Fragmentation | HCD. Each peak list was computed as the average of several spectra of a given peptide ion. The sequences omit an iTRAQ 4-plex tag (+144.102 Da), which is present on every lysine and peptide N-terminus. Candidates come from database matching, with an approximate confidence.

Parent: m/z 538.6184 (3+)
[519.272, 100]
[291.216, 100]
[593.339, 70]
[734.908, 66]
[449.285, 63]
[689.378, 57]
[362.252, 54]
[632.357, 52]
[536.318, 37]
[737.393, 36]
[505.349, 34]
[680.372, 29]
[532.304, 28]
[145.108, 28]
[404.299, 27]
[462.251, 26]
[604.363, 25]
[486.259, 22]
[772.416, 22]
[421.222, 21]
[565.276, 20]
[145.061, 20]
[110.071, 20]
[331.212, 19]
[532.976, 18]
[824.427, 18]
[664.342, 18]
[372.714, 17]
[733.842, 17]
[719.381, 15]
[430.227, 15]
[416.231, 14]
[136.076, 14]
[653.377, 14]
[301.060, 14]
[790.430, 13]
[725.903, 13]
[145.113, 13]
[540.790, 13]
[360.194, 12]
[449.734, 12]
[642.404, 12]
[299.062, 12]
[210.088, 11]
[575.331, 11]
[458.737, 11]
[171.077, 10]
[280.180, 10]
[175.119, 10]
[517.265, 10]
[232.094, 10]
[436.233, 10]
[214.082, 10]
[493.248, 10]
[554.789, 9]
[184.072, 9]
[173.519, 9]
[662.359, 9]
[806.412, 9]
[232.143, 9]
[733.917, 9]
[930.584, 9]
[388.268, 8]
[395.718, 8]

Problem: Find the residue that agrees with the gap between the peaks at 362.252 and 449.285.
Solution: It works out to 87.033, which fits serine (S) (residue mass 87.032).

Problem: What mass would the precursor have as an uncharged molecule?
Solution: The calculation (m/z − 1.00728) × 3 returns 1612.833 Da.

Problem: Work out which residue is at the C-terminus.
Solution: It is lysine (K).

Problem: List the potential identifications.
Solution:
* SVMGLGTSGSGSSAK 99%

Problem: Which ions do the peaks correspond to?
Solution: y1 = 291.216, y2 = 362.252, y3 = 449.285, y4 = 536.318, y5 = 593.339, y6 = 680.372, y7 = 737.393, y8 = 824.427, b1 = 232.143, b2 = 331.212, b3 = 462.251, b4 = 519.272, b5 = 632.357, b6 = 689.378, b7 = 790.430, y5-H2O = 575.331, y6-H2O = 662.359, y7-H2O = 719.381, y7-H2O++ = 360.194, y8-H2O = 806.412, b7-H2O = 772.416, a5 = 604.363, int(SG) = 145.061, int(SGS-H2O) = 214.082, int(SGS) = 232.094, intact tag = 145.108